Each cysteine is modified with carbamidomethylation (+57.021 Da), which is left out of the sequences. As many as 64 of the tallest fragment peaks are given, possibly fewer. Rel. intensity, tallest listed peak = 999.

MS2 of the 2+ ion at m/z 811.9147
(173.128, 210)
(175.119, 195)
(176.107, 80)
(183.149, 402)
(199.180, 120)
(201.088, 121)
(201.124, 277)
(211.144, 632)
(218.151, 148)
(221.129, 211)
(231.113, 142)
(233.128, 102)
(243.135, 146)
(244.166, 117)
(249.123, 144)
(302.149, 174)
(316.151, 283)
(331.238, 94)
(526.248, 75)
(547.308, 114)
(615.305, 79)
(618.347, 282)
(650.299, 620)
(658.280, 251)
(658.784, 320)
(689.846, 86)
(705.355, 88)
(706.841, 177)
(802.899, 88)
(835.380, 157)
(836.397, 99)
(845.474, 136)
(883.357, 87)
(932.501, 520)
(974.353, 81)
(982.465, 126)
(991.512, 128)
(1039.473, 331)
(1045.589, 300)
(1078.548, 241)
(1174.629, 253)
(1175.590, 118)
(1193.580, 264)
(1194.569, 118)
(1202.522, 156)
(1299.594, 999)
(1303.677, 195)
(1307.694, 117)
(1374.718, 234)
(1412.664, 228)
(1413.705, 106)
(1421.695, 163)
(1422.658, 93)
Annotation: 218.151 = y2 +AK; 331.238 = y3 +L; 547.308 = y5 +SE; 618.347 = y6 +A; 845.474 = y8 +NI; 932.501 = y9 +S; 1045.589 = y10 +L; 1174.629 = y11 +E; 1303.677 = y12 +E; 1374.718 = y13 +A; 249.123 = b2 +FT; 201.124 = y2-NH3; 231.113 = b2-H2O; 302.149 = b3-H2O; 221.129 = a2
Candidate: FTAEELSNIASELAK [almost certain, 99%]
PTMs: none; Calculated mass: 1621.8199 Da; Intensity explained: 29%; Cleavages seen: 10 of 14; Neutral mass: 1621.815 Da

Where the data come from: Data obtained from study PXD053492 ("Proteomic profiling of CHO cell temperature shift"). Taxon: Cricetulus griseus. Experimental condition: strain: CHO-K1 (monoclonal antibody producing); material: cells; medium: SFM-II; treatment: temperature shift to 31 °C. enzyme=trypsin. Precursors were fragmented using HCD; instrument: Orbitrap Eclipse.